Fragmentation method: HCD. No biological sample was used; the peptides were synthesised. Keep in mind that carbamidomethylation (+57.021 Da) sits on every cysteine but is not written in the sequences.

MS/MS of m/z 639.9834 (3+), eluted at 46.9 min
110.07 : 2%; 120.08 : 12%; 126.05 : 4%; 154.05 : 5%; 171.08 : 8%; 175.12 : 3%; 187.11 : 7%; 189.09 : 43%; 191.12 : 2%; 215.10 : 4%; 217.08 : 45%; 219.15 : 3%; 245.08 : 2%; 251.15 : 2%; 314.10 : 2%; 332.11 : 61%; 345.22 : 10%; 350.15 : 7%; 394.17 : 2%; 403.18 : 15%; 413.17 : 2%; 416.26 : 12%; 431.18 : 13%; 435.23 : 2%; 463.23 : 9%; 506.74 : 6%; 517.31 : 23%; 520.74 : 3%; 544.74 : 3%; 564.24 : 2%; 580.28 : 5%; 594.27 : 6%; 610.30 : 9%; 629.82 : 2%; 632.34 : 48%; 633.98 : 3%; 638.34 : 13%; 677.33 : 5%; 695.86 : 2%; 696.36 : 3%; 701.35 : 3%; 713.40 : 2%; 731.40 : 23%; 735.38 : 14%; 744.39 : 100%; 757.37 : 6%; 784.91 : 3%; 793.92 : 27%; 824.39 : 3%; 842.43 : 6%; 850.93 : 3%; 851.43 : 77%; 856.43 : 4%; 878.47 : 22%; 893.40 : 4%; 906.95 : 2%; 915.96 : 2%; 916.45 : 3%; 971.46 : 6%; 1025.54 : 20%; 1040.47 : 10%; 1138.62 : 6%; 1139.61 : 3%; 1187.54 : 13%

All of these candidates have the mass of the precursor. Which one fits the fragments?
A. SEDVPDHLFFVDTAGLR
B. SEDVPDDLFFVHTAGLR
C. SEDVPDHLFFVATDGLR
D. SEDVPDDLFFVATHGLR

It's A: SEDVPDHLFFVDTAGLR.

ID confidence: very strong
Annotation:
mz,ion
110.07,imm(H)
120.08,imm(F)
175.12,y1
187.11,DV-CO internal
189.09,a2
215.10,DV internal
217.08,b2
245.08,ED internal
251.15,HL internal
314.10,b3-H2O
332.11,b3
345.22,y3
350.15,PDH internal
403.18,a4
413.17,b4-H2O
416.26,y4
431.18,b4
463.23,PDHL internal
517.31,y5
520.74,b9^2
594.27,b10^2
610.30,PDHLF internal
632.34,y6
633.98,precursor-H2O^3
638.34,y11^2
695.86,y12^2
696.36,y12^2+i
713.40,y7-H2O
731.40,y7
735.38,y13-H2O^2
744.39,y13^2
757.37,PDHLFF internal
784.91,y14-H2O^2
793.92,y14^2
842.43,y15-H2O^2
851.43,y15^2
878.47,y8
893.40,b8
906.95,y16-H2O^2
915.96,y16^2
916.45,y16^2+i
1025.54,y9
1040.47,b9
1138.62,y10
1187.54,b10